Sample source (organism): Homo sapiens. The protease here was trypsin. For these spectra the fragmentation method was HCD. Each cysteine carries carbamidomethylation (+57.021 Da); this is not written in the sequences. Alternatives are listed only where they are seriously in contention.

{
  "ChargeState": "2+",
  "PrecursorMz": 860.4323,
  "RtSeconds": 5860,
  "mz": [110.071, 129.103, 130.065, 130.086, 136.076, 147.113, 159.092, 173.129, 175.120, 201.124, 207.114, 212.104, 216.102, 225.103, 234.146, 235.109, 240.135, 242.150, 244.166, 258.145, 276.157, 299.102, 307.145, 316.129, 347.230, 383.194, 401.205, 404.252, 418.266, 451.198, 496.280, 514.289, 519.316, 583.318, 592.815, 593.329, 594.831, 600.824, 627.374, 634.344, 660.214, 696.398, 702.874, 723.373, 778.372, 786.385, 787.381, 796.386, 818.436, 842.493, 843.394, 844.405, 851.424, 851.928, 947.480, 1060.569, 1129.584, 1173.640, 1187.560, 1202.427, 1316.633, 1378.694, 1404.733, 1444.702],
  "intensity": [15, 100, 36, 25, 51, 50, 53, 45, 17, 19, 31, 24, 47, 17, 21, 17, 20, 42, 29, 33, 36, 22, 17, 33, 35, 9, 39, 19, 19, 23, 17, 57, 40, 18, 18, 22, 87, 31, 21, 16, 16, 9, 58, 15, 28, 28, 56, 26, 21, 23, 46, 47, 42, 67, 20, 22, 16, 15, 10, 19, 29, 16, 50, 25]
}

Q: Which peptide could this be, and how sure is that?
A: WESGSLLEREEKEK - very strong

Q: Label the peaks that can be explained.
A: y1 at 147.113, y2 at 276.157, y3 at 404.252, y6 at 818.436, y7 at 947.480, y8 at 1060.569, y9 at 1173.640, y12 at 1404.733, y12++ at 702.874, b2 at 316.129, b10 at 1187.560, b11 at 1316.633, b12 at 1444.702, b13++ at 787.381, y1-H2O at 129.103, y1-NH3 at 130.086, y2-H2O at 258.145, b13-H2O++ at 778.372, prec-H2O++ at 851.424, prec-NH3++ at 851.928, imm(W) at 159.092

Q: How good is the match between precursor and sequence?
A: Calculation gives m/z 860.4310, hence an error of +1.5 ppm.